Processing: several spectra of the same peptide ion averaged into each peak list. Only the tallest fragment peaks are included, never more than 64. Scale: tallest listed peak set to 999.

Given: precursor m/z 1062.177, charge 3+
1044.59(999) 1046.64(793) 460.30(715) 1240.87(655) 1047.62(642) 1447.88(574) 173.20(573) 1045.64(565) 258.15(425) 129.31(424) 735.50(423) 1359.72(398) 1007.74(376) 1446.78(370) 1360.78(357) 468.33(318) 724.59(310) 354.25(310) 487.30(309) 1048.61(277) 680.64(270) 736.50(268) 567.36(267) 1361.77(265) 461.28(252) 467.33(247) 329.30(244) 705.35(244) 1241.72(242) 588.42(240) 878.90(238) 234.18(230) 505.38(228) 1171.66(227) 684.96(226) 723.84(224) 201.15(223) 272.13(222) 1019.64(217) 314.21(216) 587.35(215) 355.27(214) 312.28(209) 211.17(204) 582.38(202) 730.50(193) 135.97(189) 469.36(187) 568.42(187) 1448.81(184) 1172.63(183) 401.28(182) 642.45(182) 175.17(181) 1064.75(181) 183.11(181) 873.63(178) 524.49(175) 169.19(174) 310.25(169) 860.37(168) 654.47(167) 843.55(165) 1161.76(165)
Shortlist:
- TVQC[+57.0215]TDPAGQ[+0.9840]LPC[+57.0215]PLVSPTDPVDFKPESK, 98%
Molecular formula: C138H218N34O48S2; Calculated monoisotopic mass: 3183.5104 Da; Matched intensity: 39%; Stretches of unproven order: T1-V2, C4-D6, P7-C13, P14-V16, P18-T19, P21-D23, P26-E27, S28-K29
What each peak is:
173.20,a2
183.11,b2-H2O
201.15,b2
234.18,y2
312.28,b3-NH3
329.30,b3
460.30,y4
588.42,y5
680.64,y12^2+
705.35,b6
723.84,y13^2+
735.50,y6
878.90,y16^2+
1046.64,y9
1047.62,y9 isotope
1161.76,y10
1240.87,y23^2+
1359.72,y12
1360.78,y12 isotope
1446.78,y13

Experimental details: The origin of the sample is Zea mays. Fragmented by HCD. The fragment scans are low resolution (about ±0.5 m/z).